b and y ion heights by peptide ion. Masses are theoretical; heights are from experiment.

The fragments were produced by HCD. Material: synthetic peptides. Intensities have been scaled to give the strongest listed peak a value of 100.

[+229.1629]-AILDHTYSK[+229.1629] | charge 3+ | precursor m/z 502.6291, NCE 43
642.402[100%] b4
463.308[44%] y2
626.371[31%] y3
414.291[28%] b2
301.207[23%] b1
527.375[17%] b3
376.276[16%] y1
390.234[15%] b5++
727.419[14%] y4
440.758[2%] b6++

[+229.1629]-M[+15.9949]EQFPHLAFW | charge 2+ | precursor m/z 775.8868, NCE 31
508.247[100%] b6++
600.308[59%] b8++
564.789[40%] b7++
781.375[40%] b4
673.842[13%] b9++
634.307[12%] b3
352.166[6%] y2
1015.487[6%] b6
770.398[5%] y6
205.097[4%] y1
506.248[2%] b2
878.428[2%] b5
673.346[1%] y5

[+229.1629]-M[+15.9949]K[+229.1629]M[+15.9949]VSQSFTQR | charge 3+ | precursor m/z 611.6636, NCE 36
175.119[100%] y1
853.416[47%] y7
638.326[26%] y5
728.893[23%] y10++
952.485[19%] y8
551.294[16%] y4
303.178[11%] y2
641.849[11%] b7++
367.735[9%] b2++
404.225[9%] y3
598.333[9%] b6++
377.206[7%] b1
441.253[7%] b3++
490.787[7%] b4++
715.383[7%] b8++
829.936[3%] b10++
1099.520[3%] y9
1456.778[3%] y10

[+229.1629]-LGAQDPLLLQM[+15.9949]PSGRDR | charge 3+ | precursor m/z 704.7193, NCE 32
714.398[100%] b5
924.535[30%] b7
175.119[24%] y1
471.313[13%] b3
599.371[13%] b4
1037.619[13%] b8
343.254[11%] b1
687.353[9%] y6
344.180[7%] y6++
400.276[7%] b2
699.880[6%] y12++
811.451[6%] b6
290.146[4%] y2
1150.703[4%] b9
252.138[3%] y4++
969.519[3%] b16++
1278.762[1%] b10

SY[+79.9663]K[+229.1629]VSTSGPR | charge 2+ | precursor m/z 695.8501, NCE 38
175.119[100%] y1
329.193[85%] y3
688.327[77%] b3
787.395[70%] b4
604.305[66%] y6
272.172[63%] y2
416.225[48%] y4
530.819[40%] y8++
517.273[37%] y5
1119.528[34%] b8
703.373[30%] y7
874.427[21%] b5

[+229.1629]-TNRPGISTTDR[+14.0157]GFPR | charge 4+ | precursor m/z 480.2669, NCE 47
175.119[100%] y1
323.693[100%] y5++
476.262[82%] y4
272.172[69%] y2
331.218[65%] b1
445.261[55%] b2
659.349[44%] y12++
378.222[41%] b5++
525.770[32%] y9++
610.823[32%] y11++
636.841[26%] b10++
301.185[22%] b3++
434.764[21%] b6++
419.240[19%] y3
478.280[19%] b7++
482.254[13%] y8++
582.312[12%] y10++
481.602[11%] b11+++
528.804[9%] b8++
381.206[8%] y6++
579.327[8%] b9++
646.378[6%] y5
210.124[5%] y3++
431.730[5%] y7++
872.471[5%] b14++
529.950[4%] y14+++
755.436[4%] b5
136.589[2%] y2++

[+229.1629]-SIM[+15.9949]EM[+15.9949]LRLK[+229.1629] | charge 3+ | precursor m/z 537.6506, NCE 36
489.360[100%] y2
376.276[86%] y1
430.286[43%] b2
317.202[29%] b1
379.776[29%] y4++
706.364[29%] b4
453.294[14%] y5++
577.322[14%] b3